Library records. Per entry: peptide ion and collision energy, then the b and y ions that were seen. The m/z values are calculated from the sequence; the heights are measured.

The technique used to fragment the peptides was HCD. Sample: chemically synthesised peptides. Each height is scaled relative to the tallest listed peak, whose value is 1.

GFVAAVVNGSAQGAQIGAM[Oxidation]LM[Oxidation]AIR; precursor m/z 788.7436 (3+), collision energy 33
894.45;1.00 y8
446.24;0.47 b5
304.17;0.42 b3
205.10;0.39 b2
175.12;0.36 y1
545.31;0.34 b6
1007.54;0.25 y9
375.20;0.23 b4
1263.65;0.21 y12
619.36;0.18 y5
837.43;0.17 y7
1135.60;0.15 y10
359.24;0.14 y3
644.38;0.12 b7
1206.63;0.11 y11
766.40;0.10 y6
506.28;0.09 y4
288.20;0.07 y2
1391.71;0.06 y13
504.27;0.06 y9²⁺
1229.63;0.05 b14

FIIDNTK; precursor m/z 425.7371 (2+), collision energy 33
590.31;1.00 y5
477.23;0.38 y4
362.20;0.33 y3
248.16;0.25 y2
703.40;0.18 y6
147.11;0.12 y1
261.16;0.10 b2
374.24;0.01 b3
295.66;0.01 y5²⁺

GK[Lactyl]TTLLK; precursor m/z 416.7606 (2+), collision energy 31
575.38;1.00 y5
147.11;0.69 y1
260.20;0.36 y2
258.14;0.33 b2
474.33;0.11 y4
388.25;0.10 y6²⁺
373.28;0.09 y3
359.19;0.08 b3
573.32;0.05 b5
686.41;0.02 b6
460.24;0.01 b4
775.49;0.01 y6

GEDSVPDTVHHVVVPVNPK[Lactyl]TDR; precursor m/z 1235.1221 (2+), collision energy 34
998.53;1.00 y8
1196.66;0.56 y10
175.12;0.51 y1
1295.73;0.42 y11
1432.79;0.38 y12
1569.85;0.22 y13
1097.59;0.20 y9
1471.72;0.19 b14
1037.45;0.18 b10
1273.58;0.18 b12
688.36;0.11 y5
801.33;0.10 b8
389.13;0.10 b4

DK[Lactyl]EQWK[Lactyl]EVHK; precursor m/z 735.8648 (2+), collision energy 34
316.15;1.00 b2
898.48;0.79 y6
1155.58;0.71 y8
284.17;0.62 y2
712.40;0.60 y5
445.19;0.59 b3
512.28;0.36 y4
1026.54;0.33 y7
383.24;0.26 y3
147.11;0.19 y1
573.25;0.13 b4
759.33;0.12 b5
678.35;0.06 y9²⁺
959.45;0.05 b6
578.29;0.03 y8²⁺
1088.49;0.03 b7
1324.62;0.02 b9
662.81;0.02 b9²⁺
449.74;0.02 y6²⁺

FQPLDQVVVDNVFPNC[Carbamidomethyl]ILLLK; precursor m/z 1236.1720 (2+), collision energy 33
970.58;1.00 y8
276.13;0.67 b2
1117.64;0.48 y9
1445.78;0.29 y12
486.36;0.28 y4
1544.85;0.20 y13
260.20;0.19 y2
373.28;0.18 y3
828.43;0.17 b7
1330.76;0.14 y11
1643.92;0.14 y14
147.11;0.13 y1
729.36;0.09 b6
601.30;0.08 b5
599.45;0.08 y5
927.49;0.08 b8
373.19;0.07 b3
1216.71;0.07 y10
759.48;0.07 y6
486.27;0.07 b4
1026.56;0.04 b9
1742.99;0.04 y15
1255.63;0.03 b11

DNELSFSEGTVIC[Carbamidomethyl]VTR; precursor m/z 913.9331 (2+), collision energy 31
535.27;1.00 y4
648.35;0.83 y5
359.12;0.29 b3
1121.56;0.17 y10
175.12;0.17 y1
1355.66;0.12 y12
856.42;0.09 y15²⁺
230.08;0.08 b2
747.42;0.08 y6
905.49;0.07 y8
1034.53;0.06 y9
375.24;0.05 y3
1268.63;0.05 y11
848.47;0.04 y7
453.25;0.03 y8²⁺
1468.75;0.03 y13
559.24;0.01 b5
922.38;0.01 b8

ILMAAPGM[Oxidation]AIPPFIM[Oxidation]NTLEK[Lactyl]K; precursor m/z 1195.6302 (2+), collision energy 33
1405.74;1.00 y11
227.18;0.18 b2
358.22;0.11 b3
951.48;0.09 y7
347.23;0.08 y2
1308.69;0.07 y10
429.25;0.07 b4
1890.97;0.05 y16
147.11;0.05 y1
872.44;0.05 b9
985.52;0.05 b10
1211.63;0.04 y9

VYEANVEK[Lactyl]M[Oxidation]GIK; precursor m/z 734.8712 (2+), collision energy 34
147.11;1.00 y1
263.14;0.67 b2
397.21;0.65 y6²⁺
793.41;0.61 y6
1077.56;0.60 y9
1206.60;0.46 y10
1006.52;0.37 y8
392.18;0.32 b3
464.25;0.31 y4
664.37;0.23 y5
892.48;0.21 y7

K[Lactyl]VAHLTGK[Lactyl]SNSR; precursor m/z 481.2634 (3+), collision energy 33
463.23;1.00 y4
720.36;0.76 y6
821.41;0.76 y7
508.29;0.54 b4
934.50;0.42 y8
175.12;0.34 y1
536.28;0.20 y9²⁺
376.19;0.18 y3
663.34;0.18 y5
571.80;0.16 y10²⁺
779.44;0.12 b7
262.15;0.12 y2
254.65;0.11 b4²⁺
621.37;0.09 b5
371.23;0.07 b3

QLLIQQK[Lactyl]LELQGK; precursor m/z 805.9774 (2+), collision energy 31
242.15;1.00 b2
355.23;0.85 b3
204.13;0.73 y2
147.11;0.66 y1
332.19;0.45 y3
574.32;0.30 y5
1143.64;0.27 y9
887.52;0.26 y7
1015.58;0.25 y8
1256.72;0.23 y10
445.28;0.21 y4
687.40;0.17 y6
1369.80;0.11 y11
724.44;0.07 b6
468.32;0.03 b4
924.55;0.02 b7
704.41;0.01 b11²⁺
1166.68;0.01 b9
596.38;0.01 b5

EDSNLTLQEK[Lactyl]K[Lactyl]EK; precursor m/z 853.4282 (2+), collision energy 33
1147.62;1.00 y8
1046.57;0.74 y7
933.49;0.51 y6
476.27;0.49 y3
805.43;0.44 y5
676.39;0.33 y4
147.11;0.20 y1
1260.70;0.18 y9
276.16;0.15 y2
245.08;0.14 b2
559.24;0.14 b5
446.15;0.12 b4
660.28;0.06 b6

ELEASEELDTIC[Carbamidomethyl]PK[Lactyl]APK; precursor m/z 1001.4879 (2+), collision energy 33
612.37;1.00 y5
244.17;0.51 y2
372.18;0.37 b3
243.13;0.37 b2
315.20;0.32 y3
1230.57;0.13 b11
788.33;0.12 b7
147.11;0.11 y1
530.25;0.10 b5
659.29;0.08 b6
443.21;0.08 b4
515.32;0.06 y4
901.41;0.05 b8

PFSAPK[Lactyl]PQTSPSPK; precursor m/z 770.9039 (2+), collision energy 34
1138.61;1.00 y10
841.44;0.99 y8
332.16;0.35 b3
1296.68;0.34 y12
245.13;0.29 b2
569.81;0.23 y10²⁺
1209.65;0.16 y11
244.17;0.14 y2
403.20;0.14 b4
428.25;0.13 y4
1041.56;0.10 y9
616.33;0.07 y6
1443.75;0.06 y13
515.28;0.06 y5
605.33;0.04 y11²⁺
700.37;0.03 b6
147.11;0.03 y1
521.28;0.03 y9²⁺
331.20;0.02 y3
421.22;0.02 y8²⁺
500.25;0.02 b5